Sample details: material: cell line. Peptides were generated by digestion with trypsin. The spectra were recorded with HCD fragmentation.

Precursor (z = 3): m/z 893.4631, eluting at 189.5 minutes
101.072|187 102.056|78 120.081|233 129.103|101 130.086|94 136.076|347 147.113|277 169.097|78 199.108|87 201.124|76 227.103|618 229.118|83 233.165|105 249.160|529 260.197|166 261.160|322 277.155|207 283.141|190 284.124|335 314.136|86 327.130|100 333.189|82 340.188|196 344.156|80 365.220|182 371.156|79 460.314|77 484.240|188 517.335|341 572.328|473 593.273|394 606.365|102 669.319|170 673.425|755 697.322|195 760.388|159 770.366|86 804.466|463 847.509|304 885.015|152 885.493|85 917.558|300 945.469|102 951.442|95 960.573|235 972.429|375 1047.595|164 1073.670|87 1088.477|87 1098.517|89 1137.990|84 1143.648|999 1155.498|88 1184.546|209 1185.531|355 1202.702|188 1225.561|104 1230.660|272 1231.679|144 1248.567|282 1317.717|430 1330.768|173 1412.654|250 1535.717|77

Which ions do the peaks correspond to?
101.072 = imm(Q) | 102.056 = imm(E) | 129.103 = y1-H2O | 130.086 = y1-NH3 | 136.076 = imm(Y) | 147.113 = y1 | 199.108 = int(PE-CO) | 201.124 = int(SI) | 227.103 = int(PE) | 229.118 = int(DI) | 249.160 = a2 | 260.197 = y2 | 277.155 = b2 | 284.124 = int(PGE) | 314.136 = int(SPE) | 340.188 = int(PEL) | 371.156 = int(PGES) | 460.314 = y4 | 484.240 = int(PGESI) | 517.335 = y5 | 572.328 = y11(2+) | 673.425 = y7 | 760.388 = b7 | 804.466 = y8 | 917.558 = y9 | 945.469 = b9 | 1143.648 = y11 | 1248.567 = b12 | 1317.717 = y13 | 1535.717 = b15

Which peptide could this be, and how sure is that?
#1 LYPGESIGQTSDISSPELMGVGSLLK (0.99)

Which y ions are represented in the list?
y1, y2, y4, y5, y7, y8, y9, y11 and y13.